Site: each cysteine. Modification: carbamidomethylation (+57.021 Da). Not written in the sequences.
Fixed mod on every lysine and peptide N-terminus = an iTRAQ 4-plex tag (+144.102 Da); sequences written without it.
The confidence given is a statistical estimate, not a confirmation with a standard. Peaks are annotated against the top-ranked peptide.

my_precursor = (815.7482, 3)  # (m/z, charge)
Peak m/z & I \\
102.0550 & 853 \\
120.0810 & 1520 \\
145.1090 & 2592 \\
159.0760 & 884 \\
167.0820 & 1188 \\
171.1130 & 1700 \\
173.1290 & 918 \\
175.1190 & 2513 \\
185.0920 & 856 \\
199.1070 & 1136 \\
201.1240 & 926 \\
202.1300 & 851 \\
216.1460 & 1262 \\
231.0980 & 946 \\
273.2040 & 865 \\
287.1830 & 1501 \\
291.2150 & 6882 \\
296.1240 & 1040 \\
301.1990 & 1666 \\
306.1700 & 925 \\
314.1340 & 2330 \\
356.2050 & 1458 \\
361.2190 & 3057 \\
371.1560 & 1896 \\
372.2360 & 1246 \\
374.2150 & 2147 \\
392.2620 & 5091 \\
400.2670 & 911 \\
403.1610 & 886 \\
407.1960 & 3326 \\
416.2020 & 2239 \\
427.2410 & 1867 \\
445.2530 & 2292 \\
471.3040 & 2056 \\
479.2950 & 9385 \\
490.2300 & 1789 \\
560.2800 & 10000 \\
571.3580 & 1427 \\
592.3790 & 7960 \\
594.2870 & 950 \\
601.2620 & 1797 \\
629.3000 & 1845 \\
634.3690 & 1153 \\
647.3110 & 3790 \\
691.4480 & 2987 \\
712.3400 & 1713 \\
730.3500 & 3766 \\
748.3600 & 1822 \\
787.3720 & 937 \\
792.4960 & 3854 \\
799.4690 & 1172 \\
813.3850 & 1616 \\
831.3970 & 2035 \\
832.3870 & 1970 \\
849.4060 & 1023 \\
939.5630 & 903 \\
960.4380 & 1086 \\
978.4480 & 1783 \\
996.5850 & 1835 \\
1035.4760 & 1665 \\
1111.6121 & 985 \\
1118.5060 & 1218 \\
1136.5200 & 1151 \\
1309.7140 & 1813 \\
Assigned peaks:
291.22 → y1
392.26 → y2
479.30 → y3
592.38 → y4
691.45 → y5
792.50 → y6
939.56 → y7
996.59 → y8
1111.61 → y9
1309.71 → y11
216.15 → b1
287.18 → b2
374.22 → b3
445.25 → b4
560.28 → b5
647.31 → b6
748.36 → b7
849.41 → b8
978.45 → b9
1035.48 → b10
1136.52 → b11
273.20 → y1-18
356.21 → b3-18
427.24 → b4-18
629.30 → b6-18
730.35 → b7-18
831.40 → b8-18
960.44 → b9-18
1118.51 → b11-18
159.08 → int AS
171.11 → int TP-28
173.13 → int TV-28
199.11 → int TP
201.12 → int TV
231.10 → int TE
296.12 → int PTD-18
314.13 → int PTD
371.16 → int PTDG
102.06 → immonium E
120.08 → immonium F
145.11 → whole tag
Sequences that fit:
* AASADSTTEGTPTDGFTVLSTK (99%)
Modifications: only the fixed ones | Error: +2.7 ppm | Explained intensity: 74% | Bond coverage: 20 of 21 | Species: Mus musculus | Order taken from the database: P12-T13

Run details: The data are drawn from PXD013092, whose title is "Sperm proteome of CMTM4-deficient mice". Species of origin: Mus musculus. The sample: material: sperm; itraq mix: Cmtm4 knockout and wild type. Digestion protease: trypsin. Acquired on Q Exactive.